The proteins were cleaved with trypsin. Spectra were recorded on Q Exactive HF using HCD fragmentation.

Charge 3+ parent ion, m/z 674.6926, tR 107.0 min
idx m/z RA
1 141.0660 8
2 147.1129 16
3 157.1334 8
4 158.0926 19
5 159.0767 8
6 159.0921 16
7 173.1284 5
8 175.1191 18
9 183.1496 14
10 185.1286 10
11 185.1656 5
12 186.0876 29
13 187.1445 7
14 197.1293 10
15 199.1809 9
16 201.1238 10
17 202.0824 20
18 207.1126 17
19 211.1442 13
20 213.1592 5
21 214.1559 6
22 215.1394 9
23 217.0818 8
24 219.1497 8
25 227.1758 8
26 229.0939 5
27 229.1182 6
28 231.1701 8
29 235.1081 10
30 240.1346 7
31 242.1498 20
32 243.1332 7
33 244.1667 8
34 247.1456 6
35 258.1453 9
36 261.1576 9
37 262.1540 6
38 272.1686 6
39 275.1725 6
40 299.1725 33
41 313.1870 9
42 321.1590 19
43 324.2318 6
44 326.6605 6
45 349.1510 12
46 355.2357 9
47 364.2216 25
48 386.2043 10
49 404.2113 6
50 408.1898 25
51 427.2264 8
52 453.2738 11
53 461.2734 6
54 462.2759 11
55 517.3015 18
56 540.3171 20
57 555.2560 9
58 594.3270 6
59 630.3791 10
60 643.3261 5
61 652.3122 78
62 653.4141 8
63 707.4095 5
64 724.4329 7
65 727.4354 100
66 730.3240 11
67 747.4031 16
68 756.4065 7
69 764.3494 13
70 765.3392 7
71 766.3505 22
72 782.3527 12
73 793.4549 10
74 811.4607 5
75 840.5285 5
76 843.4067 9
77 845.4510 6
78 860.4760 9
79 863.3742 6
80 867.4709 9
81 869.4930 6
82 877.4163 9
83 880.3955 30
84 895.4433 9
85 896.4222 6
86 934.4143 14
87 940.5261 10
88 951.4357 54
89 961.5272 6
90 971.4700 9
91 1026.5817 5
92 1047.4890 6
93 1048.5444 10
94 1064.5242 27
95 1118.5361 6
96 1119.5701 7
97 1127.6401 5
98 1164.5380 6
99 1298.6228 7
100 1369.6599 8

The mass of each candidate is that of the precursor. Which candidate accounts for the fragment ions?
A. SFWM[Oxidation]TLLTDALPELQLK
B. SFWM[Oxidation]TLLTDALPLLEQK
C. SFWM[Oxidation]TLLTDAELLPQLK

SFWM[Oxidation]TLLTDALPLLEQK, choice B.

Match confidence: very strong, 99%
Annotation:
m/z 147.1129: y1
m/z 275.1725: y2
m/z 404.2113: y3
m/z 517.3015: y4
m/z 630.3791: y5
m/z 727.4354: y6
m/z 364.2216: y6^2+
m/z 840.5285: y7
m/z 1026.5817: y9
m/z 1127.6401: y10
m/z 235.1081: b2
m/z 782.3527: b6
m/z 895.4433: b7
m/z 258.1453: y2-17
m/z 386.2043: y3-18
m/z 764.3494: b6-18
m/z 877.4163: b7-18
m/z 1164.5380: b10-18
m/z 207.1126: a2
m/z 453.2738: internal PLLE
m/z 159.0921: W immonium